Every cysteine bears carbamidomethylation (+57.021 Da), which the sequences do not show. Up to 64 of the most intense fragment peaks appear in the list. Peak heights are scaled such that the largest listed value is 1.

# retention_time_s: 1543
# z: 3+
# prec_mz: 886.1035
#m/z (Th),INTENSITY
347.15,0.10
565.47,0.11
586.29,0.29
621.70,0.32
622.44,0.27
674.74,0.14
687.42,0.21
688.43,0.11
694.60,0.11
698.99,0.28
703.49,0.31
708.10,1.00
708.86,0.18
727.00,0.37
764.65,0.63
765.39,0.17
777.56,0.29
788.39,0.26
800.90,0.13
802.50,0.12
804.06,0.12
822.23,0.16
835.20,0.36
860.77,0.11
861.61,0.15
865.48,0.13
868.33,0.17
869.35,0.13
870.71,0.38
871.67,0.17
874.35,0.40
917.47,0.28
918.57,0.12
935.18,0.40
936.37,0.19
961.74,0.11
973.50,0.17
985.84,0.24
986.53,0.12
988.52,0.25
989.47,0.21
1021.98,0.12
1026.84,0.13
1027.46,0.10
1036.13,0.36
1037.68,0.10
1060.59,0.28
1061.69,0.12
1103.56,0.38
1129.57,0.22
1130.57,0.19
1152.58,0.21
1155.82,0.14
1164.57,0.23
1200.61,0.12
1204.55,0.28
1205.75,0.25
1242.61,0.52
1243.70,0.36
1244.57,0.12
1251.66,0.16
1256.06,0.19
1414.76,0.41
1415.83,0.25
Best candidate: KKDEDAGNDGVLPLTDAETTPAAAEK
Probability: 99%
Molecular formula: C111H182N30O45
Theoretical neutral mass: 2655.2875 Da
Share of listed intensity explained: 64%
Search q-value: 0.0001
Source protein: ATP-dependent DNA helicase PIF5 (PIF5, Q580X6)
Protein positions: 489-514
Neutral mass: 2655.289 Da
Order taken from the database: D3-D9, G10-V11, P13-L14, P21-A23, A24-K26
Peak labels:
y3: 347.15
y6: 586.29
y7: 687.42
y8: 788.39
y9: 917.47
y10: 988.52
y11: 1103.56
y12: 1204.55
y14: 1414.76
y14²⁺: 708.10
y15²⁺: 764.65
y24²⁺: 1200.61
b9: 973.50
b11: 1129.57
b11²⁺: 565.47
b12: 1242.61
b12²⁺: 621.70
b14²⁺: 727.00
b15²⁺: 777.56
b16²⁺: 835.20
b17²⁺: 870.71
b18²⁺: 935.18
b20²⁺: 1036.13
b23²⁺: 1155.82
y14-H2O²⁺: 698.99
b17-H2O²⁺: 861.61
y20²⁺ or b19²⁺: 985.84
y7 isotope: 688.43
y9 isotope: 918.57
b11 isotope: 1130.57
b12 isotope: 1243.70
y14 isotope: 1415.83

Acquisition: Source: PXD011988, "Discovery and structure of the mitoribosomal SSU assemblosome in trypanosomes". The sample is from Trypanosoma brucei brucei TREU927. Experimental condition: strain: TREU927; material: affinity-purified mitoribosomal small subunit assembly intermediate. The digesting enzyme was trypsin. For these measurements the instrument was LTQ Orbitrap Elite. Low-resolution MS/MS; allow 0.5 m/z on fragment masses.